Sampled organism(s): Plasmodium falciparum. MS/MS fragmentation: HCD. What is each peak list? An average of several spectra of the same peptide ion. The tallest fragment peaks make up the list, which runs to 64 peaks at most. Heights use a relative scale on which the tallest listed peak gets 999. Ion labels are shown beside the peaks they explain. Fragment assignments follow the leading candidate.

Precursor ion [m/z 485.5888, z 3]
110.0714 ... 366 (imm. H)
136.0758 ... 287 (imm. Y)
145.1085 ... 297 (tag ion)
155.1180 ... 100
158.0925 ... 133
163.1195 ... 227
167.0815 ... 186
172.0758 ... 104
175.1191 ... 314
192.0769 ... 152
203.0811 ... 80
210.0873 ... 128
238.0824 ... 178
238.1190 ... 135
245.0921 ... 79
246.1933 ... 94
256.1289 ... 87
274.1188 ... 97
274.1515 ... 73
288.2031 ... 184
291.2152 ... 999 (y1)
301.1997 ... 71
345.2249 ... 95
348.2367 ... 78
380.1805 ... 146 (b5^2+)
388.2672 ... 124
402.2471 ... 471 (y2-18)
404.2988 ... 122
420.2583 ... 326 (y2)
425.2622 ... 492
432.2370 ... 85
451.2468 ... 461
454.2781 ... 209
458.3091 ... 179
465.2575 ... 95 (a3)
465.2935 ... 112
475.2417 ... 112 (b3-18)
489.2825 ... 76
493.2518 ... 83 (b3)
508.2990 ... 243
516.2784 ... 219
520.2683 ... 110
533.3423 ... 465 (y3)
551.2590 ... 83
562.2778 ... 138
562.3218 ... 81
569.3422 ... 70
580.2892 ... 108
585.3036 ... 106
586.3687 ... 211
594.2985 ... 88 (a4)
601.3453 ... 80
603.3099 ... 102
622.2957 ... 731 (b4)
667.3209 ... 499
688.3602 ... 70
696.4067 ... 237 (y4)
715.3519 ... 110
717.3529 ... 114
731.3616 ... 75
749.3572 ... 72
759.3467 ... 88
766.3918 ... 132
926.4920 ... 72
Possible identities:
* [iTRAQ4plex]-NSFEHYIEK[iTRAQ4plex] - 99%
PTMs: an iTRAQ 4-plex tag on the N-terminus and an iTRAQ 4-plex tag on K9
Molecular formula: C61[13C]6H99N15[15N]2O19
Theoretical neutral mass: 1453.7445 Da
Backbone bonds with an ion: 6 of 8
Order not shown by the fragments: N1-F3